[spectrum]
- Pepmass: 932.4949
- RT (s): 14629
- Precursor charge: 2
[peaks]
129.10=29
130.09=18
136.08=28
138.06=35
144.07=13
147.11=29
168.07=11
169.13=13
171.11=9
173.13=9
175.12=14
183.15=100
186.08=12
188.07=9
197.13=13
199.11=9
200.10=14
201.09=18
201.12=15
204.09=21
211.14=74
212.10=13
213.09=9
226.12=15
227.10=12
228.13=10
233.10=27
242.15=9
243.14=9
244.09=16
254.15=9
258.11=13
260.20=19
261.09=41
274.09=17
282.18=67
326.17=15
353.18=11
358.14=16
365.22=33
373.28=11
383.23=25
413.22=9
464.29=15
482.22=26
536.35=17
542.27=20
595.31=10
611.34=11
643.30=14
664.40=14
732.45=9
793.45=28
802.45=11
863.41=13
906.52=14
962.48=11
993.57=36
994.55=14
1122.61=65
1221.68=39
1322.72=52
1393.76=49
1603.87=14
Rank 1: MEPLATVESLEQYLLK
How sure: 99%
Mass error: +2.8 ppm
Explained intensity: 66%
Bond coverage: 14 of 15
Protein: E3 ubiquitin-protein ligase HECTD1 (HECTD1, Q9ULT8)
Position in protein: 1022-1037
Protein's organism: Homo sapiens
Observed mass: 1862.975 Da
Stretches of unproven order: M1-E2
Peak identities: 129.10 -> y1-H2O; 130.09 -> y1-NH3; 136.08 -> imm. Y; 147.11 -> y1; 173.13 -> internal-TV-CO; 183.15 -> internal-PL-CO; 199.11 -> internal-EP-CO; 201.12 -> internal-TV; 211.14 -> internal-PL; 227.10 -> internal-EP; 233.10 -> a2; 243.14 -> internal-LE; 258.11 -> internal-EQ; 260.20 -> y2; 261.09 -> b2; 282.18 -> internal-PLA; 358.14 -> b3; 373.28 -> y3; 383.23 -> internal-PLAT; 536.35 -> y4; 542.27 -> b5; 611.34 -> y10++; 664.40 -> y5; 793.45 -> y6; 802.45 -> y14++; 906.52 -> y7; 993.57 -> y8; 1122.61 -> y9; 1221.68 -> y10; 1322.72 -> y11; 1393.76 -> y12

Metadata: Material from Homo sapiens was analysed. Recorded for this sample: material: cell line; strain: JHOS2. The proteins were cleaved with trypsin. Tandem mass spectra were obtained by HCD.